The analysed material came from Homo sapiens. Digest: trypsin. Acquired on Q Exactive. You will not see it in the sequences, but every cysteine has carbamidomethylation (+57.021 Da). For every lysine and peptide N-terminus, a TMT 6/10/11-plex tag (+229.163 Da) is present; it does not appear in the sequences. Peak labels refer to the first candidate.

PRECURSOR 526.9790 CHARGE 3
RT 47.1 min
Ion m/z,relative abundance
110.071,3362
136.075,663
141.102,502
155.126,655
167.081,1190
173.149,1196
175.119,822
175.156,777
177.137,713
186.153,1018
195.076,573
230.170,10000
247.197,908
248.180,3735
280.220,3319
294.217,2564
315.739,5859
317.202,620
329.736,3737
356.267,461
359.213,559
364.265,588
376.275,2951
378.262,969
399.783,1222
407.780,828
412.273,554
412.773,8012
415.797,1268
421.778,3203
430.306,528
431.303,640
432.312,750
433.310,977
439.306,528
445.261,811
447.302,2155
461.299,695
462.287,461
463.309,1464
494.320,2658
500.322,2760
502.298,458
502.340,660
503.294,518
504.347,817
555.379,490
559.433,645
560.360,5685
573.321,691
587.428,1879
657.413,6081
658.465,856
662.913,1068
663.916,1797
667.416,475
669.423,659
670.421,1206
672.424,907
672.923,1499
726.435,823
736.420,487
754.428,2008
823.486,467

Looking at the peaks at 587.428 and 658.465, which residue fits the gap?
The residue matching the gap of 71.037 is alanine (A), residue mass 71.037.

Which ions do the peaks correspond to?
230.17: whole tag, 294.22: b1 2+, 329.74: b2 2+, 376.28: y1, 378.26: b3 2+, 412.77: b4-H3PO4 2+, 461.30: b5-H3PO4 2+, 463.31: y2, 494.32: prec-H3PO4 3+, 559.43: a1, 560.36: y3, 587.43: b1, 657.41: y4, 658.47: b2, 726.44: y5-H3PO4, 823.49: y6-H3PO4

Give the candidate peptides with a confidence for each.
KAPS[+79.9663]PPSK
Est. probability: 99%